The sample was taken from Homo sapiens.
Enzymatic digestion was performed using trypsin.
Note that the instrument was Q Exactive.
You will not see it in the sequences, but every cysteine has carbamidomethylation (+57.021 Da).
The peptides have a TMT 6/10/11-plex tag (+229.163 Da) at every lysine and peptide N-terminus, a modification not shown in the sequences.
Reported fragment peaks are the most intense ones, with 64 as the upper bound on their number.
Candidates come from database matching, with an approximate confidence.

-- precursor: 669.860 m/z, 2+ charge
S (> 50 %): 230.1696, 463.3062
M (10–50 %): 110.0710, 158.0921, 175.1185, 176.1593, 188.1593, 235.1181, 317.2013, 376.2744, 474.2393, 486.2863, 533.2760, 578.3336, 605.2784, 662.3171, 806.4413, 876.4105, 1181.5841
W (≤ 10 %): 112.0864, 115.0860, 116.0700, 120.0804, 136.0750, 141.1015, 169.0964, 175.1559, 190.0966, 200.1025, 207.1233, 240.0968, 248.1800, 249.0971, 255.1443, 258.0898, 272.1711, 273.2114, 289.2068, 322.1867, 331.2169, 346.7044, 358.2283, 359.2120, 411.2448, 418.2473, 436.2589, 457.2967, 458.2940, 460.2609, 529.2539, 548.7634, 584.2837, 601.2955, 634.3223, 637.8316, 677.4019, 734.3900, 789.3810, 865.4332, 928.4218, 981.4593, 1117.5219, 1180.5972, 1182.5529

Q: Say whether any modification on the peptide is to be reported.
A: No, none.

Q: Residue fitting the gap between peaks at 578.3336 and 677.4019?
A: Observed difference: 99.0683. Matching residue: valine (V). Residue mass: 99.0684.

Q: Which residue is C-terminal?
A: Lysine (K).

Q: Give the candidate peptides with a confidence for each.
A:
#1 STDEVDSK (confidence 99%)

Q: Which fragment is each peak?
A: 230.1696: whole tag, 463.3062: y2, 533.2760: b3, 662.3171: b4, 317.2013: b1, 876.4105: b6, 376.2744: y1, 578.3336: y3, 806.4413: y5, 289.2068: a1, 677.4019: y4, 418.2473: b2, 634.3223: a4

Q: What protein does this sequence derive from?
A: Spectrin beta chain, non-erythrocytic 1 (SPTBN1, Q01082), residues 1452 to 1459.

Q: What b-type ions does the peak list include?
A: b1, b2, b3, b4 and b6.